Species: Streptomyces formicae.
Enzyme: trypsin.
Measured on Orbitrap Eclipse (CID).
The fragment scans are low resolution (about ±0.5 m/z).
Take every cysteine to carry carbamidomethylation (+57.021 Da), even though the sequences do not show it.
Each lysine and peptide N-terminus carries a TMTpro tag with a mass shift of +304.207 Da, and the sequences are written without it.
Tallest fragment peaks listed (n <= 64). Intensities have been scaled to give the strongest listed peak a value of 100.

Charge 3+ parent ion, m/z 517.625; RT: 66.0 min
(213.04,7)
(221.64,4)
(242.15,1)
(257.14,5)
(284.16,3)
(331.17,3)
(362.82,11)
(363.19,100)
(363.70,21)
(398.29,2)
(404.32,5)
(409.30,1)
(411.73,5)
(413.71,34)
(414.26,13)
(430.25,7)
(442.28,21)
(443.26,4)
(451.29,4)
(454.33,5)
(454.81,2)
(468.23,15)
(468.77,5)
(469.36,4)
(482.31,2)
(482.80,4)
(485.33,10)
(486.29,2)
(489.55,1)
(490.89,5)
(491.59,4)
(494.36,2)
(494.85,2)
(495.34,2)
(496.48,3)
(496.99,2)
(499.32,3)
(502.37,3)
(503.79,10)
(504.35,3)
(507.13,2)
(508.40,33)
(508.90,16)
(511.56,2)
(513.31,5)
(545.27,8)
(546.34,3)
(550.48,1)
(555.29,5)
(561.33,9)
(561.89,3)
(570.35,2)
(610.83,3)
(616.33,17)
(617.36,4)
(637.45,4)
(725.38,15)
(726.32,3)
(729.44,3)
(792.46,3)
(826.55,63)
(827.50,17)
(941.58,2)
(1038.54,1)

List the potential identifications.
HAPDPLADVVGR (secure, 99%)

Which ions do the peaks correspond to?
221.64 (b1^2+), 257.14 (b2^2+), 331.17 (y3), 363.19 (b4^2+), 411.73 (b5^2+), 413.71 (y8^2+), 430.25 (y4), 442.28 (b1), 443.26 (b1 iso1), 468.23 (b6^2+), 485.33 (a2), 503.79 (b7^2+), 513.31 (b2), 545.27 (y5), 555.29 (y11^2+), 561.33 (b8^2+), 610.83 (b9^2+), 616.33 (y6), 617.36 (y6 iso1), 725.38 (b4), 726.32 (b4 iso1), 729.44 (y7), 826.55 (y8), 827.50 (y8 iso1), 941.58 (y9), 1038.54 (y10)

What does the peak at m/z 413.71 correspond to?
Assignment for m/z 413.71: y8^2+, i.e. the last 8 residues (PLADVVGR), charge 2+.

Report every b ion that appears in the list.
b1, b2, b4, b5, b6, b7, b8 and b9.